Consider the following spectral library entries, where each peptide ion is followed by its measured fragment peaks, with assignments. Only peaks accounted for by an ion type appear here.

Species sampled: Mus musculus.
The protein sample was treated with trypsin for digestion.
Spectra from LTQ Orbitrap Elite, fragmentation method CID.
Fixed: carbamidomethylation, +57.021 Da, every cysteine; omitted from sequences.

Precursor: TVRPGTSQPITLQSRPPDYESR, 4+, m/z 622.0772
262.152	24	y2
341.189	14	b7-H2O 2+
350.198	23	b7 2+
357.226	67	b3
405.218	276	b8-H2O 2+
414.223	580	b8 2+
432.200	54	y7 2+
462.750	60	b9 2+
471.220	27	internal-PGTSQ
483.578	50	y12 3+
519.292	307	b10 2+
541.638	22	b15 3+
541.972	34	b15 3+ 13C
553.621	655	y14 3+
553.766	171	y9 2+
560.811	27	b11-H2O 2+
569.816	78	b11 2+
596.311	31	y15 3+
608.788	47	y10-H2O 2+
612.349	44	b6
617.798	43	y10 2+
626.359	96	b12 2+
674.338	154	y11 2+
681.877	22	b13-NH3 2+
690.387	102	b13 2+
699.379	48	b7
710.360	41	y19 3+
724.862	543	y12 2+
733.906	48	b14 2+
762.397	67	y20 3+
781.402	63	y13 2+
809.425	20	b8-H2O
811.952	47	b15 2+
820.930	43	y14-H2O 2+
827.439	408	b8
829.931	999	y14 2+
863.395	34	y7
1037.568	22	b10
Est. probability: 0.99